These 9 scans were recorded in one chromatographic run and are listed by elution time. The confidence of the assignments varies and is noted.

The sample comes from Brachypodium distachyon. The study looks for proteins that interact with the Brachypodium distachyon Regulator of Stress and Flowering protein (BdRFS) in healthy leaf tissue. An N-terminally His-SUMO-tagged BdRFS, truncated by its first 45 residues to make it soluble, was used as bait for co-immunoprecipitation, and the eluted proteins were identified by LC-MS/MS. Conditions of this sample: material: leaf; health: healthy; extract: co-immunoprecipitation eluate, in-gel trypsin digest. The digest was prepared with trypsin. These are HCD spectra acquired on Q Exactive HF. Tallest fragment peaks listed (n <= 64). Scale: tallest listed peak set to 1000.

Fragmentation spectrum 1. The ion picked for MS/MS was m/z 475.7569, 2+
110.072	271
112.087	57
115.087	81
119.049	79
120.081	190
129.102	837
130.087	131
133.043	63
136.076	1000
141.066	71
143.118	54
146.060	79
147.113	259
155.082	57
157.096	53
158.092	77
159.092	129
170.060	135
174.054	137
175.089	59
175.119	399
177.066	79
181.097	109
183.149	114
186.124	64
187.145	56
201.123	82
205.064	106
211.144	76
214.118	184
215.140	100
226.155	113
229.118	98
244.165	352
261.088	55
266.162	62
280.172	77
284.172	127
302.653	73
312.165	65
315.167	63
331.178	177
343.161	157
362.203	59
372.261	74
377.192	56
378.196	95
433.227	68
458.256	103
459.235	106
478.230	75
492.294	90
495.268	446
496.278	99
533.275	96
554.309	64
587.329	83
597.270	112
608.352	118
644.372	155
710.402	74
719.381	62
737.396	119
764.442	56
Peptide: GGVEIPNHK
Estimated probability: 0.99
Modifications: none | Mass error: +1.2 ppm | Matched intensity: 33%
Ion assignments:
110.072	271 immonium H
112.087	57 ?
115.087	81 ?
119.049	79 ?
120.081	190 ?
129.102	837 y1-H2O
130.087	131 y1-NH3
133.043	63 ?
136.076	1000 ?
141.066	71 ?
143.118	54 ?
146.060	79 ?
147.113	259 y1
155.082	57 ?
157.096	53 ?
158.092	77 ?
159.092	129 ?
170.060	135 ?
174.054	137 ?
175.089	59 ?
175.119	399 ?
177.066	79 ?
181.097	109 ?
183.149	114 ?
186.124	64 a3
187.145	56 ?
201.123	82 ?
205.064	106 ?
211.144	76 ?
214.118	184 b3
215.140	100 ?
226.155	113 ?
229.118	98 ?
244.165	352 ?
261.088	55 ?
266.162	62 y2-H2O
280.172	77 ?
284.172	127 y2
302.653	73 ?
312.165	65 ?
315.167	63 a4
331.178	177 ?
343.161	157 b4
362.203	59 ?
372.261	74 ?
377.192	56 ?
378.196	95 ?
433.227	68 ?
458.256	103 ?
459.235	106 ?
478.230	75 ?
492.294	90 ?
495.268	446 y4
496.278	99 ?
533.275	96 ?
554.309	64 ?
587.329	83 ?
597.270	112 ?
608.352	118 y5
644.372	155 ?
710.402	74 ?
719.381	62 y6-H2O
737.396	119 y6
764.442	56 ?

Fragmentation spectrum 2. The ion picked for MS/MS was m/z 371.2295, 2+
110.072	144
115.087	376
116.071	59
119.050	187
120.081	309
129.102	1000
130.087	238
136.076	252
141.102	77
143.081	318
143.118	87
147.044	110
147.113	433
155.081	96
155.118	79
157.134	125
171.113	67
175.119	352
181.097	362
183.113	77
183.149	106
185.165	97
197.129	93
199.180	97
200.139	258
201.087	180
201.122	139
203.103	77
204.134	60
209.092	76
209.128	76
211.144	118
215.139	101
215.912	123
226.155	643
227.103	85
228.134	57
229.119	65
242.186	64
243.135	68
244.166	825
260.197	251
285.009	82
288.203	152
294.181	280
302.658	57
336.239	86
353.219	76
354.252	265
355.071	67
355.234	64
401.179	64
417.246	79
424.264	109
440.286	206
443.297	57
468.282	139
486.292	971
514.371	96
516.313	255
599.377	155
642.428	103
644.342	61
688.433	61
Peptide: AAIPT[Formyl]IK
Estimated probability: 0.90
Modifications: formylation on T5 | Mass error: +1.6 ppm | Matched intensity: 34%
Ion assignments:
110.072	144 ?
115.087	376 a2
116.071	59 ?
119.050	187 ?
120.081	309 ?
129.102	1000 y1-H2O
130.087	238 y1-NH3
136.076	252 ?
141.102	77 ?
143.081	318 b2
143.118	87 ?
147.044	110 ?
147.113	433 y1
155.081	96 ?
155.118	79 ?
157.134	125 ?
171.113	67 ?
175.119	352 ?
181.097	362 ?
183.113	77 ?
183.149	106 ?
185.165	97 ?
197.129	93 ?
199.180	97 ?
200.139	258 ?
201.087	180 ?
201.122	139 ?
203.103	77 ?
204.134	60 ?
209.092	76 ?
209.128	76 ?
211.144	118 ?
215.139	101 ?
215.912	123 ?
226.155	643 ?
227.103	85 ?
228.134	57 ?
229.119	65 ?
242.186	64 y2-H2O
243.135	68 ?
244.166	825 ?
260.197	251 y2
285.009	82 ?
288.203	152 ?
294.181	280 ?
302.658	57 ?
336.239	86 ?
353.219	76 b4
354.252	265 ?
355.071	67 ?
355.234	64 ?
401.179	64 ?
417.246	79 ?
424.264	109 ?
440.286	206 ?
443.297	57 ?
468.282	139 y4-H2O
486.292	971 y4
514.371	96 ?
516.313	255 ?
599.377	155 y5
642.428	103 ?
644.342	61 ?
688.433	61 ?

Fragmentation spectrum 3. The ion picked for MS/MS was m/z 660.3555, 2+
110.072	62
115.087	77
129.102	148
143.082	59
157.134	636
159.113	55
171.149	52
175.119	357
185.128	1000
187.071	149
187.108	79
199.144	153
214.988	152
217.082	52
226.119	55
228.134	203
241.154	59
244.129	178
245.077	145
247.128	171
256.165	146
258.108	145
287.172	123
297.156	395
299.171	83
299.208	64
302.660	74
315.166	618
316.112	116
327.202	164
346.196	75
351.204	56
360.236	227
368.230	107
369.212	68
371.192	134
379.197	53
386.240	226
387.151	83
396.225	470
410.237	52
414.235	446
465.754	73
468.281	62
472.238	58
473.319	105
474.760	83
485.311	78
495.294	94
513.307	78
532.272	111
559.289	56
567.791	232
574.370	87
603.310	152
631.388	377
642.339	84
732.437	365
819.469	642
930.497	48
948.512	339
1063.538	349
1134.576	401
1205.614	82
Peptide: unassigned

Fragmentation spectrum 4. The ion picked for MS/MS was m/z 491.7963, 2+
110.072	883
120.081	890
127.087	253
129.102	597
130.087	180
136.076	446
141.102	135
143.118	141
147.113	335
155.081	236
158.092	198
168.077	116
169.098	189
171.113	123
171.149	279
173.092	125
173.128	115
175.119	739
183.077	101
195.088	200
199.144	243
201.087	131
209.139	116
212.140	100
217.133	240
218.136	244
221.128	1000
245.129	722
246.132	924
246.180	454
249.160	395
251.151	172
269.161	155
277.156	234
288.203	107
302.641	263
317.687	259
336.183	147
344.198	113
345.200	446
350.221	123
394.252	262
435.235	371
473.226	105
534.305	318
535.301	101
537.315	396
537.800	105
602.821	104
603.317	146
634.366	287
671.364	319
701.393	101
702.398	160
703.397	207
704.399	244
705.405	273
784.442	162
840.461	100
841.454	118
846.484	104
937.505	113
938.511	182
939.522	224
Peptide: VVIHVPYR
Estimated probability: 0.98
Modifications: none | Mass error: +2.1 ppm | Matched intensity: 24%
Ion assignments:
110.072	883 immonium H
120.081	890 ?
127.087	253 ?
129.102	597 ?
130.087	180 ?
136.076	446 immonium Y
141.102	135 ?
143.118	141 ?
147.113	335 ?
155.081	236 ?
158.092	198 y1-NH3
168.077	116 ?
169.098	189 ?
171.113	123 ?
171.149	279 a2
173.092	125 ?
173.128	115 ?
175.119	739 y1
183.077	101 ?
195.088	200 ?
199.144	243 b2
201.087	131 ?
209.139	116 ?
212.140	100 ?
217.133	240 ?
218.136	244 ?
221.128	1000 ?
245.129	722 ?
246.132	924 ?
246.180	454 ?
249.160	395 ?
251.151	172 ?
269.161	155 ?
277.156	234 ?
288.203	107 ?
302.641	263 ?
317.687	259 ?
336.183	147 y5²⁺
344.198	113 ?
345.200	446 ?
350.221	123 int VIH
394.252	262 ?
435.235	371 y3
473.226	105 ?
534.305	318 y4
535.301	101 ?
537.315	396 ?
537.800	105 ?
602.821	104 ?
603.317	146 ?
634.366	287 ?
671.364	319 y5
701.393	101 ?
702.398	160 ?
703.397	207 ?
704.399	244 ?
705.405	273 ?
784.442	162 y6
840.461	100 ?
841.454	118 ?
846.484	104 ?
937.505	113 ?
938.511	182 ?
939.522	224 ?

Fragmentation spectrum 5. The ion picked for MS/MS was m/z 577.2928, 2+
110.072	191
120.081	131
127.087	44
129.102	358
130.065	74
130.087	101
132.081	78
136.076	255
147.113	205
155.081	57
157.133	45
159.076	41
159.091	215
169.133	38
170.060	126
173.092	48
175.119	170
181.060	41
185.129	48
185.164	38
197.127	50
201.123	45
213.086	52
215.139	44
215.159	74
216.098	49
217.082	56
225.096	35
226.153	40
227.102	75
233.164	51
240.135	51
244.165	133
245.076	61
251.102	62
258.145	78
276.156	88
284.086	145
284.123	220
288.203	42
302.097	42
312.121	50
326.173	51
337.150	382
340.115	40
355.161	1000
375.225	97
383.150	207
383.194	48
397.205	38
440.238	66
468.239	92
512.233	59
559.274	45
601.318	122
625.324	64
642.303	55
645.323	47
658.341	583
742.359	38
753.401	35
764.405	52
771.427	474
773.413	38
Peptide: AD[Dehydrated]DVIGPEVEK
Estimated probability: 0.45
Other candidates: ADD[Dehydrated]VIGPEVEK [0.45]
Ion assignments (best match):
110.072	191 ?
120.081	131 ?
127.087	44 ?
129.102	358 y1-H2O
130.065	74 ?
130.087	101 y1-NH3
132.081	78 ?
136.076	255 ?
147.113	205 y1
155.081	57 ?
157.133	45 ?
159.076	41 ?
159.091	215 ?
169.133	38 ?
170.060	126 ?
173.092	48 ?
175.119	170 ?
181.060	41 ?
185.129	48 ?
185.164	38 ?
197.127	50 ?
201.123	45 ?
213.086	52 ?
215.139	44 ?
215.159	74 ?
216.098	49 ?
217.082	56 ?
225.096	35 ?
226.153	40 ?
227.102	75 ?
233.164	51 ?
240.135	51 ?
244.165	133 ?
245.076	61 ?
251.102	62 ?
258.145	78 y2-H2O
276.156	88 y2
284.086	145 b3
284.123	220 int GPE
288.203	42 ?
302.097	42 ?
312.121	50 int D[Dehydrated]DV
326.173	51 int PEV
337.150	382 ?
340.115	40 ?
355.161	1000 ?
375.225	97 y3
383.150	207 ?
383.194	48 int GPEV
397.205	38 int IGPE
440.238	66 ?
468.239	92 ?
512.233	59 ?
559.274	45 ?
601.318	122 y5
625.324	64 ?
642.303	55 ?
645.323	47 ?
658.341	583 y6
742.359	38 ?
753.401	35 ?
764.405	52 ?
771.427	474 y7
773.413	38 ?

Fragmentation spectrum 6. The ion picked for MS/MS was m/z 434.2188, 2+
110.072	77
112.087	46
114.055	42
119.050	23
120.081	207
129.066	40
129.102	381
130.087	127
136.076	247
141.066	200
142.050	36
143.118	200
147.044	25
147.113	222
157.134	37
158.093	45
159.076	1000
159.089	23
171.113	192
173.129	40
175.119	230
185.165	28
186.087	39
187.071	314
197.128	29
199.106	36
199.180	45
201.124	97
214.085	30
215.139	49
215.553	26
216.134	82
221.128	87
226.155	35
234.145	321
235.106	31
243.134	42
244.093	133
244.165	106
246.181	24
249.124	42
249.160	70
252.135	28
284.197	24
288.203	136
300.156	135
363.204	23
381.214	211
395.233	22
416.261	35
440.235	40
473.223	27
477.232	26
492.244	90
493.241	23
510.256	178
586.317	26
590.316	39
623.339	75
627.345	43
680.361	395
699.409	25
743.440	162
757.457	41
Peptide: DAGLEFSK selected as M+1
Estimated probability: 0.99
Modifications: none | Matched intensity: 65%
Ion assignments:
110.072	77 ?
112.087	46 ?
114.055	42 ?
119.050	23 ?
120.081	207 immonium F
129.066	40 int AG
129.102	381 y1-H2O
130.087	127 y1-NH3
136.076	247 ?
141.066	200 ?
142.050	36 ?
143.118	200 int GL-CO
147.044	25 ?
147.113	222 y1
157.134	37 ?
158.093	45 ?
159.076	1000 a2
159.089	23 ?
171.113	192 int GL
173.129	40 ?
175.119	230 ?
185.165	28 ?
186.087	39 ?
187.071	314 b2
197.128	29 ?
199.106	36 ?
199.180	45 ?
201.124	97 ?
214.085	30 ?
215.139	49 int LE-CO
215.553	26 ?
216.134	82 y2-H2O
221.128	87 ?
226.155	35 ?
234.145	321 y2
235.106	31 int FS
243.134	42 int LE
244.093	133 b3
244.165	106 ?
246.181	24 ?
249.124	42 ?
249.160	70 ?
252.135	28 ?
284.197	24 ?
288.203	136 ?
300.156	135 int GLE
363.204	23 y3-H2O
381.214	211 y3
395.233	22 ?
416.261	35 ?
440.235	40 ?
473.223	27 ?
477.232	26 int LEFS
492.244	90 y4-H2O
493.241	23 ?
510.256	178 y4
586.317	26 ?
590.316	39 ?
623.339	75 y5
627.345	43 ?
680.361	395 y6
699.409	25 ?
743.440	162 ?
757.457	41 ?

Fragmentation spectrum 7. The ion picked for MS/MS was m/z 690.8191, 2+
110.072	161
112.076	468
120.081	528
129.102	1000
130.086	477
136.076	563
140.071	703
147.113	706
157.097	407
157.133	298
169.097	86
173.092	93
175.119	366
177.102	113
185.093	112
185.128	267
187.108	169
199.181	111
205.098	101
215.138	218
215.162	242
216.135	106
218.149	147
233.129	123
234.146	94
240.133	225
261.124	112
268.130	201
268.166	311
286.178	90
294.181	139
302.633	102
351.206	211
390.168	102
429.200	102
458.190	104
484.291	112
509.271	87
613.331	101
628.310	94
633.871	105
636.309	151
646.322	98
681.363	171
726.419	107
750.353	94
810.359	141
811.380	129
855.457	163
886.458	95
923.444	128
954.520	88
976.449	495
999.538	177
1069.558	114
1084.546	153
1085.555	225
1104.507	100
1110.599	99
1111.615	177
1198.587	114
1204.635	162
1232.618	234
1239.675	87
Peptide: PSSADIADDGFSAK
Estimated probability: 0.80
Ion assignments:
110.072	161 ?
112.076	468 ?
120.081	528 immonium F
129.102	1000 y1-H2O
130.086	477 y1-NH3
136.076	563 ?
140.071	703 ?
147.113	706 y1
157.097	407 a2
157.133	298 ?
169.097	86 ?
173.092	93 ?
175.119	366 ?
177.102	113 ?
185.093	112 b2
185.128	267 ?
187.108	169 ?
199.181	111 ?
205.098	101 ?
215.138	218 ?
215.162	242 ?
216.135	106 ?
218.149	147 y2
233.129	123 ?
234.146	94 ?
240.133	225 ?
261.124	112 ?
268.130	201 ?
268.166	311 ?
286.178	90 ?
294.181	139 ?
302.633	102 ?
351.206	211 ?
390.168	102 ?
429.200	102 ?
458.190	104 b5
484.291	112 ?
509.271	87 y5
613.331	101 ?
628.310	94 ?
633.871	105 ?
636.309	151 ?
646.322	98 ?
681.363	171 ?
726.419	107 ?
750.353	94 ?
810.359	141 y8
811.380	129 ?
855.457	163 ?
886.458	95 ?
923.444	128 y9
954.520	88 ?
976.449	495 ?
999.538	177 ?
1069.558	114 ?
1084.546	153 ?
1085.555	225 ?
1104.507	100 ?
1110.599	99 ?
1111.615	177 ?
1198.587	114 ?
1204.635	162 ?
1232.618	234 ?
1239.675	87 ?

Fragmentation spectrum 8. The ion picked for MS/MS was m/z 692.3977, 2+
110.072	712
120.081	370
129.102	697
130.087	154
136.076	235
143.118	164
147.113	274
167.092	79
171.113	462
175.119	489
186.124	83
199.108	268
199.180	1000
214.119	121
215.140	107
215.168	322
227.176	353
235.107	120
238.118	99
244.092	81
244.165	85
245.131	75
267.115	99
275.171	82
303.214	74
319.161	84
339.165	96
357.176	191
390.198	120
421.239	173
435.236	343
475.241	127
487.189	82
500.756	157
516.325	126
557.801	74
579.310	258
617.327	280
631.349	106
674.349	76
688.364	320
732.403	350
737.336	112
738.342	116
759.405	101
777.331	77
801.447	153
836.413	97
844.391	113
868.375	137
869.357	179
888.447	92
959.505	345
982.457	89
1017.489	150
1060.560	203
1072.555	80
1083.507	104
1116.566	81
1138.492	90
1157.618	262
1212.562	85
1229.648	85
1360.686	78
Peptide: ILPTGTIAGGIN[Deamidated]QK
Estimated probability: 0.85
Other candidates: ILPTGTIAGGINQ[Deamidated]K [0.10]
Modifications: deamidation on N12 | Mass error: +2.8 ppm | Matched intensity: 38%
Ion assignments (best match):
110.072	712 ?
120.081	370 ?
129.102	697 y1-H2O
130.087	154 y1-NH3
136.076	235 ?
143.118	164 ?
147.113	274 y1
167.092	79 ?
171.113	462 ?
175.119	489 ?
186.124	83 ?
199.108	268 ?
199.180	1000 a2
214.119	121 ?
215.140	107 ?
215.168	322 ?
227.176	353 b2
235.107	120 ?
238.118	99 ?
244.092	81 ?
244.165	85 ?
245.131	75 ?
267.115	99 ?
275.171	82 y2
303.214	74 ?
319.161	84 ?
339.165	96 ?
357.176	191 int IN[Deamidated]Q
390.198	120 y3
421.239	173 ?
435.236	343 ?
475.241	127 ?
487.189	82 ?
500.756	157 ?
516.325	126 ?
557.801	74 ?
579.310	258 y12²⁺
617.327	280 y6
631.349	106 ?
674.349	76 ?
688.364	320 y7
732.403	350 ?
737.336	112 ?
738.342	116 ?
759.405	101 ?
777.331	77 ?
801.447	153 y8
836.413	97 ?
844.391	113 ?
868.375	137 ?
869.357	179 ?
888.447	92 ?
959.505	345 y10
982.457	89 ?
1017.489	150 ?
1060.560	203 y11
1072.555	80 ?
1083.507	104 ?
1116.566	81 ?
1138.492	90 ?
1157.618	262 y12
1212.562	85 ?
1229.648	85 ?
1360.686	78 ?

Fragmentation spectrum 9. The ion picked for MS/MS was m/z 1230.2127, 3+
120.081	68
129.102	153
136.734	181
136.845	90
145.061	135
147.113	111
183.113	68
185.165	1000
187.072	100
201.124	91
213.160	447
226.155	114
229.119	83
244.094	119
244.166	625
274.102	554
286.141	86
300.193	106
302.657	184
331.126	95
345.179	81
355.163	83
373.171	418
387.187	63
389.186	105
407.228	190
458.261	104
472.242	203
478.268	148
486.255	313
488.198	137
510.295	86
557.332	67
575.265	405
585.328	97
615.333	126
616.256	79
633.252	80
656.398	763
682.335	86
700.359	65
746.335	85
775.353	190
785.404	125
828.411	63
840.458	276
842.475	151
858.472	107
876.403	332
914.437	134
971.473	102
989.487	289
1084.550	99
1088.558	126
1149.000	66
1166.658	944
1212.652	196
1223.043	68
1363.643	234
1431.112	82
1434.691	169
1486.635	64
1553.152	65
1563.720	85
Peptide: VISGEVDQSDQSFLDDDQM[Oxidation]EAGW[Dioxidation]VLTC[Carbamidomethyl]HAYPK
Estimated probability: 0.85
Modifications: oxidation on M19, dioxidation on W23 and carbamidomethylation on C27 | Mass error: +4.9 ppm | Matched intensity: 61%
Ion assignments:
120.081	68 immonium F
129.102	153 y1-H2O
136.734	181 ?
136.845	90 ?
145.061	135 int SG
147.113	111 y1
183.113	68 int IS-H2O
185.165	1000 a2
187.072	100 int GE
201.124	91 int IS
213.160	447 b2
226.155	114 y2-H2O
229.119	83 int EV
244.094	119 int DQ
244.166	625 y2
274.102	554 int SGE
286.141	86 int GEV
300.193	106 b3
302.657	184 ?
331.126	95 int DQS
345.179	81 ?
355.163	83 ?
373.171	418 int SGEV
387.187	63 int ISGE
389.186	105 ?
407.228	190 y3
458.261	104 a5
472.242	203 ?
478.268	148 y4
486.255	313 b5
488.198	137 ?
510.295	86 ?
557.332	67 a6
575.265	405 ?
585.328	97 b6
615.333	126 y5
616.256	79 ?
633.252	80 ?
656.398	763 ?
682.335	86 y11²⁺
700.359	65 b7
746.335	85 ?
775.353	190 y6
785.404	125 ?
828.411	63 b8
840.458	276 ?
842.475	151 ?
858.472	107 ?
876.403	332 y7
914.437	134 ?
971.473	102 y8-H2O
989.487	289 y8
1084.550	99 ?
1088.558	126 y9
1149.000	66 y19²⁺
1166.658	944 ?
1212.652	196 ?
1223.043	68 ?
1363.643	234 y11
1431.112	82 y24²⁺
1434.691	169 y12
1486.635	64 y25-NH3²⁺
1553.152	65 ?
1563.720	85 y13